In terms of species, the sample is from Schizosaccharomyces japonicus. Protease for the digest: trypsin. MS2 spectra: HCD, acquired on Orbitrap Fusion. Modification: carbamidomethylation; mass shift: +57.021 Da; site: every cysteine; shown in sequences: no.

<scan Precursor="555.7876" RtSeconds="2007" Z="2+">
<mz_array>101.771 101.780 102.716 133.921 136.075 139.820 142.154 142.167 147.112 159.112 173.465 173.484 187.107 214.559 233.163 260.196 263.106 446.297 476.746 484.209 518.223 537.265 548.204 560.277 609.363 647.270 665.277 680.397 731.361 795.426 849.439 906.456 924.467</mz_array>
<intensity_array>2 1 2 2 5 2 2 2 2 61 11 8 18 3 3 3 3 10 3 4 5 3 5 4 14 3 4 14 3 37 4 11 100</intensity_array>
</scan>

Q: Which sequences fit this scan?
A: SVEDAYSVIK
Estimated probability: 99%

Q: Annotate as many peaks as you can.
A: 136.075: Imm-Y, 147.112: y1, 159.112: a2, 187.107: b2, 260.196: y2, 446.297: y4, 484.209: b5-H2O, 609.363: y5, 647.270: b6-H2O, 665.277: b6, 680.397: y6, 795.426: y7, 906.456: y8-H2O, 924.467: y8

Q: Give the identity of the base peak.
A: Peak m/z 924.467 -> y8: the last 8 residues (EDAYSVIK), charge 1+.

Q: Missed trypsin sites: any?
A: Zero missed sites.

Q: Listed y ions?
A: y1, y2, y4, y5, y6, y7 and y8.